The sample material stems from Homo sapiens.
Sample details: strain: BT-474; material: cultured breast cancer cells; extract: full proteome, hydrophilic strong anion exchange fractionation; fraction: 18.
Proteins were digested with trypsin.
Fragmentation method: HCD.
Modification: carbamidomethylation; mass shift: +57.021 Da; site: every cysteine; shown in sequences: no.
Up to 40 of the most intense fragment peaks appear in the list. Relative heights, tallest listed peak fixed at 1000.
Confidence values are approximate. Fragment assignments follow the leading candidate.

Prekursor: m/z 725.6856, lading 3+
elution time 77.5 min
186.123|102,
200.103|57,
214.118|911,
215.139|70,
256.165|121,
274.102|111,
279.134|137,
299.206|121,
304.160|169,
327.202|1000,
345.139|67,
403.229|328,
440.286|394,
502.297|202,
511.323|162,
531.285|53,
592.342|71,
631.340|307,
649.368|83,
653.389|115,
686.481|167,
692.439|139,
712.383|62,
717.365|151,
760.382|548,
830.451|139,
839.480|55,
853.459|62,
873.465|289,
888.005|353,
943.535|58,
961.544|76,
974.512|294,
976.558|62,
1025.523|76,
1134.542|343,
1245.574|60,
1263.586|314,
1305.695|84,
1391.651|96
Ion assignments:
304.160,y2+
403.229,y3+
502.297,y4+
631.340,y5+
760.382,y6+
873.465,y7+
974.512,y8+
1134.542,y9+
1263.586,y10+
1391.651,y11+
214.118,b2+
327.202,b3+
440.286,b4+
511.323,b5+
1245.574,y10-H2O+
186.123,a2+
299.206,a3+
200.103,internal AQ
215.139,internal TL
274.102,internal ASD
345.139,internal ASDA
Candidate peptides:
- [+43.0058]-AVLLASDAQECTLEEVVER: 90%
Modifications: carbamylation on the N-terminus; Molecular formula: C90H151N25O35S; Monoisotopic mass: 2174.0525 Da; Explained intensity: 74%; Backbone bonds with an ion: 14 of 18; From protein: Inverted formin-2 (INF2, Q27J81); Protein positions: 322-340; Taxon: Homo sapiens; Observed mass: 2174.035 Da